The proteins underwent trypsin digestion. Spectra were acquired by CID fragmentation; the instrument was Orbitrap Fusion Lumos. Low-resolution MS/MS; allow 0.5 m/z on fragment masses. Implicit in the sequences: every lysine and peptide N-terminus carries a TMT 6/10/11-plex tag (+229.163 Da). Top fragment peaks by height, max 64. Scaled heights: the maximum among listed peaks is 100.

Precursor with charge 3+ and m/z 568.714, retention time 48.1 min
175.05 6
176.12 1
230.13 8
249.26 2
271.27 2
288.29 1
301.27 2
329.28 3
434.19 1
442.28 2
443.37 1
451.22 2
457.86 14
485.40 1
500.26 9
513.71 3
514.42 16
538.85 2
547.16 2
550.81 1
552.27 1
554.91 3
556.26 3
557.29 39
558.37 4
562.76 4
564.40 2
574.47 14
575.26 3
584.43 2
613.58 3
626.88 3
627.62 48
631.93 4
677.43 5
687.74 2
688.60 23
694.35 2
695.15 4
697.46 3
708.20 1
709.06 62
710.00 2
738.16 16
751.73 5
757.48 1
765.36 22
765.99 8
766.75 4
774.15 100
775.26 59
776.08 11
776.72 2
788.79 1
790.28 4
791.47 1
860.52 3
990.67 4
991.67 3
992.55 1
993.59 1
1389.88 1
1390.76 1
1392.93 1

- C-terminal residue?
  Arginine [R].

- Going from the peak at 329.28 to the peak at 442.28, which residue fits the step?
  Spacing 113.00 -> leucine or isoleucine (L/I), residue mass 113.08.

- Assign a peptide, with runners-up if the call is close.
  VLDKLLLYLR
Conf.: secure, 99%
Also possible: none

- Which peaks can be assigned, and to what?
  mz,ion
175.05,y1
271.27,y2-NH3
301.27,a1
329.28,b1
442.28,b2
451.22,y3
457.86,b4++
514.42,b5++
557.29,b3
558.37,b3 M+1
564.40,y4
574.47,y7++
627.62,b7++
631.93,y8++
677.43,y5
688.60,y9++
709.06,b8++
765.36,b9++
790.28,y6
791.47,y6 M+1

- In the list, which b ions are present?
  b1, b2, b3, b4, b5, b7, b8 and b9.

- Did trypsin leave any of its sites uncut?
  n = 1; after K4.